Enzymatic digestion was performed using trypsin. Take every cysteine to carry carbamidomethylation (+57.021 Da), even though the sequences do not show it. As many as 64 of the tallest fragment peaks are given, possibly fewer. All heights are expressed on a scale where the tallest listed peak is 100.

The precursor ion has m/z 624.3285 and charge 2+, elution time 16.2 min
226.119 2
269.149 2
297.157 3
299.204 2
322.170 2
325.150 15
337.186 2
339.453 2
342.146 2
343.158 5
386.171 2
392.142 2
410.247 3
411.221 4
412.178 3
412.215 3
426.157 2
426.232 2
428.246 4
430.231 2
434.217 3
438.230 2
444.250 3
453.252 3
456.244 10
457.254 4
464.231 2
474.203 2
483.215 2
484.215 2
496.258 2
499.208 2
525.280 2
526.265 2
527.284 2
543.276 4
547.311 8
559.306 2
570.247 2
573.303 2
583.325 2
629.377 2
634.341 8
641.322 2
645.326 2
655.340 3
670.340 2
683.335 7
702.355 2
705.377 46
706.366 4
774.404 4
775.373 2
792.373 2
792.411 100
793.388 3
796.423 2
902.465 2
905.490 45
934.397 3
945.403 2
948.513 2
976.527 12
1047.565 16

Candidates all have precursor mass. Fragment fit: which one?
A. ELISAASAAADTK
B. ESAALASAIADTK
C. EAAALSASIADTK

Answer: C, EAAALSASIADTK. Match counts for b and y ions: 1 for A, 4 for B and 12 for C.

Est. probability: 99%
Assigned peaks: 434.217 (y4); 547.311 (y5); 634.341 (y6); 705.377 (y7); 792.411 (y8); 905.490 (y9); 453.252 (y9++); 976.527 (y10); 1047.565 (y11); 343.158 (b4); 456.244 (b5); 543.276 (b6); 774.404 (y8-H2O); 775.373 (y8-NH3); 444.250 (y9-H2O++); 325.150 (b4-H2O); 438.230 (b5-H2O); 683.335 (b8-H2O); 796.423 (b9-H2O); 428.246 (a5)